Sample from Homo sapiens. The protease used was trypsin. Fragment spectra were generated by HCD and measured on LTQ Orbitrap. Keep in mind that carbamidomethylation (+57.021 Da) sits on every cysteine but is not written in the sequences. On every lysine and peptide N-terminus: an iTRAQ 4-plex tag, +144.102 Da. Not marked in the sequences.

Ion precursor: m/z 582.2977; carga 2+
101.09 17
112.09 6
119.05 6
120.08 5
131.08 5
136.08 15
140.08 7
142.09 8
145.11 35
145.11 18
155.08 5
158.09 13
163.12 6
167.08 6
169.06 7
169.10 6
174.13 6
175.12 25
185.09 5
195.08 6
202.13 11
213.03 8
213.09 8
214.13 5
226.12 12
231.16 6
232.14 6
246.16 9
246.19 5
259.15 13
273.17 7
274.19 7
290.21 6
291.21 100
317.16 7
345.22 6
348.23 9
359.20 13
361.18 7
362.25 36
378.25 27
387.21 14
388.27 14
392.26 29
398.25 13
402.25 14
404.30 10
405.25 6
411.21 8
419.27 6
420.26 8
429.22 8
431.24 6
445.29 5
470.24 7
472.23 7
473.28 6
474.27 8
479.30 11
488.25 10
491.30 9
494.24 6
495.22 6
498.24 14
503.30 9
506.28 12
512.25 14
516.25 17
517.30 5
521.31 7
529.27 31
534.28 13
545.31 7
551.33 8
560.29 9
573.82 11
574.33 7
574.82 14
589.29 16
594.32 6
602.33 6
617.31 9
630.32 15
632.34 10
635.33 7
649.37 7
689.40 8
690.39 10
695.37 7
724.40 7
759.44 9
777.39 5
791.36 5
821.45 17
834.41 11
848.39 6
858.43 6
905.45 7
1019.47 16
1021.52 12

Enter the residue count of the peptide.
It has 9 residues.

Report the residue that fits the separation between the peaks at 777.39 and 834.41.
Taking the difference yields 57.02, in agreement with glycine (G), residue mass 57.02.

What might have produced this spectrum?
NAGFTPQER (99%)

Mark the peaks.
Imm-R-17 (112.09), Imm-F (120.08), cleaved tag (145.11), y1-17 (158.09), y1 (175.12), a1 (231.16), b1 (259.15), b3 (387.21), a4 (506.28), y4-17 (512.25), y4 (529.27), b4 (534.28), b5-18 (617.31), y5 (630.32), b5 (635.33), y6 (777.39), y7 (834.41), y8 (905.45)

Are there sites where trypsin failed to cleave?
None were missed.

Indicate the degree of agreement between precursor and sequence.
That is an error of -3.8 ppm, since the calculated m/z is 582.2999.